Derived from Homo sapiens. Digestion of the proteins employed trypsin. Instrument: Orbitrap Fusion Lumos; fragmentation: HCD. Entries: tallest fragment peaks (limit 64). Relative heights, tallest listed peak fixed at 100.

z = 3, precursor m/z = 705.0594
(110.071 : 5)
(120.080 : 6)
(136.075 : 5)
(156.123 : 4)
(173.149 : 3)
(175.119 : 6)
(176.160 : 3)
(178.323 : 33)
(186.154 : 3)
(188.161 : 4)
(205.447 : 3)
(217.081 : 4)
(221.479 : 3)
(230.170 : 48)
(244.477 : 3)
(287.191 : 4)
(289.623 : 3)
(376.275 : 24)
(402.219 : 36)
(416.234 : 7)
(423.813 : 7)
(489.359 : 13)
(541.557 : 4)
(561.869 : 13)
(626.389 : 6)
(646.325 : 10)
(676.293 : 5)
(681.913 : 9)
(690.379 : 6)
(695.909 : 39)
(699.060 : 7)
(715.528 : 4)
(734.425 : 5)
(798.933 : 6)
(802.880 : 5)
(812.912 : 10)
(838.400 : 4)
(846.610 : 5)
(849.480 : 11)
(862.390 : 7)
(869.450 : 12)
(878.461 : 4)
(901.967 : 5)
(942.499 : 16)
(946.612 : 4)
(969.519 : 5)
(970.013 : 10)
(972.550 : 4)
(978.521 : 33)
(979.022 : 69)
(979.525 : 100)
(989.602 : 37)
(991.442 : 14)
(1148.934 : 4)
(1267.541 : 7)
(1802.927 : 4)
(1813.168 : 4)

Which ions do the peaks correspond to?
m/z 376.28: y(1) +K[+229.1629]
m/z 489.36: y(2) +L
m/z 846.61: y(3) +K[+229.1629]
m/z 423.81: y(3)^2+
m/z 561.87: y(5)^2+ +FE
m/z 626.39: y(6)^2+ +E
m/z 734.43: y(8)^2+ +SE
m/z 849.48: y(10)^2+ +TE
m/z 287.19: b(1) +[+229.1629]-G
m/z 416.23: b(2) +E
m/z 646.33: b(4) +TE
m/z 862.39: b(6) +SE
m/z 991.44: b(7) +E
m/z 1267.54: b(9) +FE
m/z 812.91: b(10)^2+ +K[+229.1629]
m/z 869.45: b(11)^2+ +L
m/z 699.06: parent-18^3+
m/z 120.08: imm(F)
m/z 230.17: cleaved tag

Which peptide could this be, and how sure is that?
[+229.1629]-GETESEEFEK[+229.1629]LK[+229.1629] (confident)